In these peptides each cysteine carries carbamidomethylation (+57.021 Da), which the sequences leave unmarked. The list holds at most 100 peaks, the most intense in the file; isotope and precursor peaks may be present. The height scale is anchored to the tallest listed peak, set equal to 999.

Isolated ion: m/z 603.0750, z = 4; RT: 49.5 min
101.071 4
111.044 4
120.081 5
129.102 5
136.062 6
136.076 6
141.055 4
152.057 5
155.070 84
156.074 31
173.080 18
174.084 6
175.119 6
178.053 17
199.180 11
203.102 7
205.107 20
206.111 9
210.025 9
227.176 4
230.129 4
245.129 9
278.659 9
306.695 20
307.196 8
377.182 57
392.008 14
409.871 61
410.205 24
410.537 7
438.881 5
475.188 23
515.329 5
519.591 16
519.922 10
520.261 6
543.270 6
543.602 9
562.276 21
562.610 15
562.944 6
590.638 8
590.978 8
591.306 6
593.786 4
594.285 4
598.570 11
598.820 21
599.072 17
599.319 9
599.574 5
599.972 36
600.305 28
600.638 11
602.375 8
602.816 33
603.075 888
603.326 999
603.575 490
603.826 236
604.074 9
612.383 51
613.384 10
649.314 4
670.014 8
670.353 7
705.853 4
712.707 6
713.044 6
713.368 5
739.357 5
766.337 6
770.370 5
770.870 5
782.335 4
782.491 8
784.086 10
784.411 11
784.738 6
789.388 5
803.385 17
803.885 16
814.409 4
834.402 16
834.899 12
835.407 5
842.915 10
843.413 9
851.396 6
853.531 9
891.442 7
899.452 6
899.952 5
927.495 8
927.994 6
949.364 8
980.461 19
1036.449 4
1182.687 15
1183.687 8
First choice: RGWRPSSREDSLEAGLPLQVR
Assignment confidence: 0.99
Chemical formula: C103H169N35O32; Monoisotopic mass: 2408.2673 Da; Error: +1.5 ppm; Source protein: Chromogranin-A (CHGA, P10645); Measured neutral mass: 2408.271 Da; Residues whose order the peaks leave open: R1-R4, P5-D10, L12-E13
Annotated peaks: 101.071 [imm(Q)] | 175.119 [y(1)] | 278.659 [b(4)^2] | 306.695 [y(5)^2] | 307.196 [y(5)^2+i] | 409.871 [b(10)^3] | 410.205 [b(10)^3+i] | 410.537 [b(10)^3+2i] | 438.881 [b(11)^3] | 515.329 [y(4)] | 519.591 [b(13)^3] | 519.922 [b(13)^3+i] | 520.261 [b(13)^3+2i] | 543.270 [b(14)^3] | 543.602 [b(14)^3+i] | 562.276 [b(15)^3] | 562.610 [b(15)^3+i] | 562.944 [b(15)^3+2i] | 598.570 [precursor-H2O^4] | 598.820 [precursor-NH3^4] | 599.072 [precursor-NH3^4+i] | 599.319 [precursor-NH3^4+2i] | 599.574 [precursor-NH3^4+3i] | 599.972 [b(16)^3] | 600.305 [b(16)^3+i] | 600.638 [b(16)^3+2i] | 603.075 [precursor^4] | 603.326 [precursor^4+i] | 603.575 [precursor^4+2i] | 603.826 [precursor^4+3i] | 612.383 [y(5)] | 613.384 [y(5)+i] | 649.314 [b(11)-NH3^2] | 670.014 [b(18)^3] | 670.353 [b(18)^3+i] | 705.853 [b(12)-NH3^2] | 712.707 [b(19)^3] | 713.044 [b(19)^3+i] | 770.370 [b(13)-NH3^2] | 770.870 [b(13)-NH3^2+i] | 782.491 [y(7)] | 814.409 [b(14)^2] | 834.402 [b(15)-NH3^2] | 834.899 [b(15)-NH3^2+i] | 835.407 [b(15)-NH3^2+2i] | 842.915 [b(15)^2] | 843.413 [b(15)^2+i] | 853.531 [y(8)] | 899.452 [b(16)^2] | 899.952 [b(16)^2+i] | 927.495 [y(17)^2] | 927.994 [y(17)^2+i] | 1182.687 [y(11)] | 1183.687 [y(11)+i]

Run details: The sample was taken from Homo sapiens. Protein digestion was performed with trypsin. Source instrument: Orbitrap Exploris 480.